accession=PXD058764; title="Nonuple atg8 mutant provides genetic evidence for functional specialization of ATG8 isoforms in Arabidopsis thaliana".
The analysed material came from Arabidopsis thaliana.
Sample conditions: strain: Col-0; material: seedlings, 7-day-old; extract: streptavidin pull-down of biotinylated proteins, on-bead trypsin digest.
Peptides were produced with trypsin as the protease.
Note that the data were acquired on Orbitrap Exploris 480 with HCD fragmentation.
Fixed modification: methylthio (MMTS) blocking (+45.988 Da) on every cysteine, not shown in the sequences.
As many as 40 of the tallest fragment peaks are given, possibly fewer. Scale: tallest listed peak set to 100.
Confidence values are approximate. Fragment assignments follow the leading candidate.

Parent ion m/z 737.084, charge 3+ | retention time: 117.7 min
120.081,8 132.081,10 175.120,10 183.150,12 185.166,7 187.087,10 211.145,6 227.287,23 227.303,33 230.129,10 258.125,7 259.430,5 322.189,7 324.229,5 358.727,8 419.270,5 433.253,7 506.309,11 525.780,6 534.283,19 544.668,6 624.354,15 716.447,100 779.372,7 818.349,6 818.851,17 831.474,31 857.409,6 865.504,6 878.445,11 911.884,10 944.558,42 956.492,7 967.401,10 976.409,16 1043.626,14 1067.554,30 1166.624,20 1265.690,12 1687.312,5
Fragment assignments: y6 716.45; y8 944.56; y7 831.47; b9 1067.55; b10 1166.62; b9++ 534.28; b5 624.35; y9 1043.63; b11 1265.69; a2 183.15; y4 506.31; y1 175.12; y6++ 358.73; immonium F 120.08; y2 322.19; b7++ 433.25; b2 211.15; b7 865.50; int. PLL 324.23
Sequences that fit:
1. IPHLYLQSDVVLDPLLAFR 99%
Share of listed intensity explained: 63%